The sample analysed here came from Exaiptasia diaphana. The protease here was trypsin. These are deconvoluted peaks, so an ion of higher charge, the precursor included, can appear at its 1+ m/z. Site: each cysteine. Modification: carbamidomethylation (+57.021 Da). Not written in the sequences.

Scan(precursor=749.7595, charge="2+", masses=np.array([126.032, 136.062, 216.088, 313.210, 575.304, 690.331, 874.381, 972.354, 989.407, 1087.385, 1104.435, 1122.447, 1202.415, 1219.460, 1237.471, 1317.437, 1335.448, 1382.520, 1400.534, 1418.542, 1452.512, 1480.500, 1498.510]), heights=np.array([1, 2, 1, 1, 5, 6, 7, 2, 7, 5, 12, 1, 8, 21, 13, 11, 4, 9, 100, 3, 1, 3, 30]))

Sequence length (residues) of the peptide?
11 residues in total.

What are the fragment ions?
ion	m/z
b(2)	313.210
b(4)	575.304
b(5)	690.331
b(7)	972.354
b(8)	1087.385
b(9)	1202.415
b(10)	1317.437
b(7)-98	874.381
b(8)-98	989.407
b(9)-98	1104.435
b(10)-98	1219.460
precursor	1498.510

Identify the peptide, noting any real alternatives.
RRFDDS[Phospho]DDDDY [0.99]